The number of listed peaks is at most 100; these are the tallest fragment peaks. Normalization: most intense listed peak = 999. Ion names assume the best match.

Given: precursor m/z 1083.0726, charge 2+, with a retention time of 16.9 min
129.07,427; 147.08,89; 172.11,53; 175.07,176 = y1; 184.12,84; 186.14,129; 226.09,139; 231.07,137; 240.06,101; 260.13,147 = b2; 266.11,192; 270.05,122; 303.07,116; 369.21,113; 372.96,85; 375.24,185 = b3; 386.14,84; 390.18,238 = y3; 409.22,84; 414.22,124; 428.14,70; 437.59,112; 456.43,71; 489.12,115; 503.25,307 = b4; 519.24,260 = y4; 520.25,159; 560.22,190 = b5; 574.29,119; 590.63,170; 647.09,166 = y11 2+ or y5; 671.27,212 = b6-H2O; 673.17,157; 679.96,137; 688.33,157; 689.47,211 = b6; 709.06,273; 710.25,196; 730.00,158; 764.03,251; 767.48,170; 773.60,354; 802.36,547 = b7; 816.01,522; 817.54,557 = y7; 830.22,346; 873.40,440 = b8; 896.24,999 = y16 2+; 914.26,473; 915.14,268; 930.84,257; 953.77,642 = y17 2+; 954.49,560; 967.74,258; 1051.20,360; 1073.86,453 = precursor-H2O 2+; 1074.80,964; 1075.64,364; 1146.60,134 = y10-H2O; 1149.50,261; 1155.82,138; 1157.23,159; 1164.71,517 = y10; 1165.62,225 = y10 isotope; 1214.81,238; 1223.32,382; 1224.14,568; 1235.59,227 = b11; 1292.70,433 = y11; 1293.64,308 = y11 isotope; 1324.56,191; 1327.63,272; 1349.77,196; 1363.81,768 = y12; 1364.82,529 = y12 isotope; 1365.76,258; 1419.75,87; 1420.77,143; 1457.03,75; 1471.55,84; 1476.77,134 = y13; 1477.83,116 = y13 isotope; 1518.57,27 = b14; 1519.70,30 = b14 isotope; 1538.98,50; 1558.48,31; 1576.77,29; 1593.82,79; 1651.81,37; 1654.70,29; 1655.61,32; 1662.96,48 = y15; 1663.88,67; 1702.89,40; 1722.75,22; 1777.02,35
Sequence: MKDKGEIAQAYIGLKETNR
Reliability: very high, 99%
Modified residues: none
Molecular formula: C93H157N27O30S
Calculated monoisotopic mass: 2164.1310 Da
Matched intensity: 42%
Bonds covered: 14 of 18
Source protein: Unconventional myosin-Va (Myo5a, Q99104)
Location: 1302-1320
Protein's organism: Mus musculus
Precursor neutral mass: 2164.131 Da

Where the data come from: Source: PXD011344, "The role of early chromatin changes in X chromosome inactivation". The sample was prepared from Mus musculus. Sample details: strain: TX1072 female embryonic stem cell line or derived clone; material: embryonic stem cell nuclear extract; extract: anti-FLAG immunoprecipitation, on-bead digest. Digestion: trypsin. Setup: Orbitrap Fusion, HCD. The fragment scans are low resolution (about ±0.5 m/z).